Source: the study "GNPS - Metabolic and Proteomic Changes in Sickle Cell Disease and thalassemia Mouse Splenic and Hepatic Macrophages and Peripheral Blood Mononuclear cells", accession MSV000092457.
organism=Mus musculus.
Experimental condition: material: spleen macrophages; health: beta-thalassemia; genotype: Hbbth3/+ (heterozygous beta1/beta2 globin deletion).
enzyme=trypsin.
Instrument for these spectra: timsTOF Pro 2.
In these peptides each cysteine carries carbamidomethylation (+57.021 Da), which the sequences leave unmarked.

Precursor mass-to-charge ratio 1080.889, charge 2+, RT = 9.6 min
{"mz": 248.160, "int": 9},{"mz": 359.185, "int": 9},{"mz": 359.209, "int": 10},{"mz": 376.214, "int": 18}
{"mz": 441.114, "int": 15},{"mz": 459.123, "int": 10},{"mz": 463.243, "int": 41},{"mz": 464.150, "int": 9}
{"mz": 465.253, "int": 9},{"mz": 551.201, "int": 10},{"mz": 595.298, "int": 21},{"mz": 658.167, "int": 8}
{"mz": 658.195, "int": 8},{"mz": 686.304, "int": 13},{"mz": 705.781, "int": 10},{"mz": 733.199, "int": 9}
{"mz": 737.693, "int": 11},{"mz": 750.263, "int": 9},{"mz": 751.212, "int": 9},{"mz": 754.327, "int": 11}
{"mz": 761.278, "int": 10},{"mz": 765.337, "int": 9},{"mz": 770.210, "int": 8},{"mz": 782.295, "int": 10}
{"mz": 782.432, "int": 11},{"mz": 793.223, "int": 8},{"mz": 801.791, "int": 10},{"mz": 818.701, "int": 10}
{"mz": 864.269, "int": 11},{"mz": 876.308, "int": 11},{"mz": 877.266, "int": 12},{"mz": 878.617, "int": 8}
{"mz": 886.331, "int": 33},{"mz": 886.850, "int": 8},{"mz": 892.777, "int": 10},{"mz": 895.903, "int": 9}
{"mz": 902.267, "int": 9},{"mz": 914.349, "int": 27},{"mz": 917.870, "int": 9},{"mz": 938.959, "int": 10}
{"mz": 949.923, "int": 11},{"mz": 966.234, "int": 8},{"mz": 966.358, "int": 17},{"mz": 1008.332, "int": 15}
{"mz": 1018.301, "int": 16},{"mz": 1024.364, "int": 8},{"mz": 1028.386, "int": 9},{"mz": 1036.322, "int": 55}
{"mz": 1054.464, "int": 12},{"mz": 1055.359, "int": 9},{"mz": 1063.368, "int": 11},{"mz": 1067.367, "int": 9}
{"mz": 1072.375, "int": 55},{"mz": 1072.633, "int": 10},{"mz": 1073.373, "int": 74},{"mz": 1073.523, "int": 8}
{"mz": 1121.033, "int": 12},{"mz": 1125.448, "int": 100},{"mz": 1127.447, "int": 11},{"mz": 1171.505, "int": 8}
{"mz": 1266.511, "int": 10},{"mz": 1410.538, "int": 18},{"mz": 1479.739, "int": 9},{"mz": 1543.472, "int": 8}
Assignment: DGGCCGGSGNNPNCCMSQTK [confident, 99%]
Formula: C77H125N29O34S5
Calculated monoisotopic mass: 2159.7547 Da
Matched intensity: 44%
Protein match: Xanthine dehydrogenase/oxidase (Xdh, Q00519)
Protein's organism: Mus musculus
Measured neutral mass: 2159.763 Da
Residues whose order the peaks leave open: D1-G3, C5-S8, G9-N11, C15-M16, T19-K20
Assigned peaks:
y2: 248.160
y3: 376.214
y4: 463.243
y12 2+: 705.781
b8-H2O: 733.199
b8: 751.212
y6: 754.327
y16 2+: 886.331
y7: 914.349
y17 2+: 966.358
b11-H2O: 1018.301
y8: 1028.386
b11: 1036.322
prec-NH3 2+: 1072.375
y9: 1125.448
y12: 1410.538